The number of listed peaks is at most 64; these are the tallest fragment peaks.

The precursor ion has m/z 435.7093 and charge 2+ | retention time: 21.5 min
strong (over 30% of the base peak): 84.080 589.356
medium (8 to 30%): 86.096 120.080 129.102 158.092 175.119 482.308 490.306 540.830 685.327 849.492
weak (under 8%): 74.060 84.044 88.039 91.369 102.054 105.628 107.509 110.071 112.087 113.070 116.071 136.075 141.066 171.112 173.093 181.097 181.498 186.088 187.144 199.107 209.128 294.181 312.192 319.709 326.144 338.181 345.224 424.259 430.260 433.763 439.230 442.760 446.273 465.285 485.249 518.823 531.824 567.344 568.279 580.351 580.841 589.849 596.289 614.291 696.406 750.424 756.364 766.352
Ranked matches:
1. NAAEFYR - very strong
Calculated monoisotopic mass: 869.4032 Da | Intensity explained: 18% | Bonds covered: 6 of 6 | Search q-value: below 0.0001 | Protein match: SKIP/SNW domain-containing protein (TGME49_233190, A0A125YK64) | Organism: Toxoplasma gondii | Precursor neutral mass: 869.404 Da | Residues whose order the peaks leave open: none
What each peak is:
mz,ion
84.044,immonium E-H2O
102.054,immonium E
112.087,immonium R-NH3
120.080,immonium F
136.075,immonium Y
158.092,a_2+
175.119,y_1+
186.088,b_2+
338.181,y_2+
485.249,y_3+
614.291,y_4+
685.327,y_5+
756.364,y_6+

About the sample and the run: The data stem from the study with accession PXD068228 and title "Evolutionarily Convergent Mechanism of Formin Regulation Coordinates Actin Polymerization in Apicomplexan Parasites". Sample: Toxoplasma gondii ME49. Experimental condition: strain: ME49; extract: in-gel tryptic digest. Proteins were cut into peptides with trypsin. The instrument was Orbitrap Eclipse.